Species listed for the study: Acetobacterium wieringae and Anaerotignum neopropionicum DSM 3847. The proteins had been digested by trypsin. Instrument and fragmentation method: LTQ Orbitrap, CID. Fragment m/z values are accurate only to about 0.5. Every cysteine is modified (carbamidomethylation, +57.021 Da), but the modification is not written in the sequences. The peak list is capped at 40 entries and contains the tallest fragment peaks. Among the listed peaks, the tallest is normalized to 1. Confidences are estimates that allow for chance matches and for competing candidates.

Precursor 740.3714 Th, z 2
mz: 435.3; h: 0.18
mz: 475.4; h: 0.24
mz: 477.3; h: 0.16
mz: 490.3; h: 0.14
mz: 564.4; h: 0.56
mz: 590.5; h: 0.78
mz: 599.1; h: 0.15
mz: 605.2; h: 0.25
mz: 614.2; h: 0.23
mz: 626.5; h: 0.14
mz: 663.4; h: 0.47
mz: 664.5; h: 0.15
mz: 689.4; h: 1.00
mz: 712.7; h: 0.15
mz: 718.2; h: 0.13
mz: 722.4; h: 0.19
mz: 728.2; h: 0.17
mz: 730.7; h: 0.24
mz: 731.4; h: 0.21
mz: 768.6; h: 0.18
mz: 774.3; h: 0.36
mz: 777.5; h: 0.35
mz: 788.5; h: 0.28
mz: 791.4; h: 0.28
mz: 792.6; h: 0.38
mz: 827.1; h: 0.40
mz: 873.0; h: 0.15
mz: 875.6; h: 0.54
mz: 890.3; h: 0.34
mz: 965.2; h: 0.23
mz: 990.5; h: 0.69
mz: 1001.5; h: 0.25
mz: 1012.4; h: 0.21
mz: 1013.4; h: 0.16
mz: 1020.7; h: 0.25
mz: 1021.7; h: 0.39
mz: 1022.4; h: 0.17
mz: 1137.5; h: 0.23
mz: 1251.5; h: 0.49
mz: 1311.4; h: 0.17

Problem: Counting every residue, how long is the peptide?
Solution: Peptide length = 13 residues.

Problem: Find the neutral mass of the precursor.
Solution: With 1.00728 as the proton mass, (m/z − 1.00728) × 2 = 1478.728 Da.

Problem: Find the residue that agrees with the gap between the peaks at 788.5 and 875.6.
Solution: The gap equals 87.1 and corresponds to serine (S), which has a residue mass of 87.0.

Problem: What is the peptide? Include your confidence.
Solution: VENFDSVVDTNLK
Conf.: confident
Runners-up: none in contention

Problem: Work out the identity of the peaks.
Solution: y4 475.4, b4 490.3, y5 590.5, b5 605.2, y11^2+ 626.5, y6 689.4, precursor-H2O^2+ 731.4, b7-NH3 774.3, y7 788.5, b7 791.4, y8 875.6, b8 890.3, y9 990.5, y10 1137.5, y11 1251.5